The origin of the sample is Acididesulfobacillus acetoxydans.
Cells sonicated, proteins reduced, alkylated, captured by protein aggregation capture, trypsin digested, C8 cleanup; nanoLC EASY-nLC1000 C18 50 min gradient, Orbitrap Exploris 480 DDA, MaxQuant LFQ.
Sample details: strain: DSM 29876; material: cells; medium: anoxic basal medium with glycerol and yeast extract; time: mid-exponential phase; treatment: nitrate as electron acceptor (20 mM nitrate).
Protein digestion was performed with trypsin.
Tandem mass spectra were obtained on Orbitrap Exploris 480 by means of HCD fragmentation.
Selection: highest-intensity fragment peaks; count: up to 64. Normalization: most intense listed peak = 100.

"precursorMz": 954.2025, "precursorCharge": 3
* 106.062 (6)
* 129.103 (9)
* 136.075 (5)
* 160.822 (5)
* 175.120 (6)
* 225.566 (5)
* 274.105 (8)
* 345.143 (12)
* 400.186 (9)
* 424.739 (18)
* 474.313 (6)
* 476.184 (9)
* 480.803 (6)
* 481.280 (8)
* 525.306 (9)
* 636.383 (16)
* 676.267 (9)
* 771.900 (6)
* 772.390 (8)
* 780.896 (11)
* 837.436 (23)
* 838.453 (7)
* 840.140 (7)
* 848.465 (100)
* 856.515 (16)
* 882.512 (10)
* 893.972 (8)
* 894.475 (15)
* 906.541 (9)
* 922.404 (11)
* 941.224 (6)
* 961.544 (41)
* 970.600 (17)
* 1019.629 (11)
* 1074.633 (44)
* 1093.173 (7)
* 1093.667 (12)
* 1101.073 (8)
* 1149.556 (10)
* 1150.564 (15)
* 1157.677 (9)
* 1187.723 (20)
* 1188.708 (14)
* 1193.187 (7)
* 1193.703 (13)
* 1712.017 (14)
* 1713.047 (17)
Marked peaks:
m/z 175.120: y1
m/z 636.383: y5
m/z 848.465: y7
m/z 424.739: y7++
m/z 961.544: y8
m/z 481.280: y8++
m/z 1074.633: y9
m/z 1187.723: y10
m/z 1712.017: y15
m/z 856.515: y15++
m/z 1019.629: y18++
m/z 1093.173: y19++
m/z 1157.677: y20++
m/z 1193.187: y21++
m/z 274.105: b3
m/z 345.143: b4
m/z 476.184: b5
m/z 676.267: b7
m/z 922.404: b9
m/z 1149.556: b11
m/z 780.896: b15++
m/z 837.436: b16++
m/z 893.972: b17++
m/z 771.900: b15-H2O++
m/z 772.390: b15-NH3++
m/z 474.313: FVKV internal
m/z 525.306: PVTNL internal
m/z 894.475: b17++ isotope
m/z 1093.667: y19++ isotope
Proposed sequence: TDGAMAEFVKVPVTNLLLLPDKVSFR
Reliability: confident
Runners-up: none found
PTMs: none | Elemental formula: C131H214N32O37S | Mass error: +10.1 ppm | Matched intensity: 74% | From protein: Alcohol dehydrogenase GroES-like domain protein (DEACI_1496, A0A8S0VWG3) | Location: 112-137 | Species: Acididesulfobacillus acetoxydans | Measured neutral mass: 2859.586 Da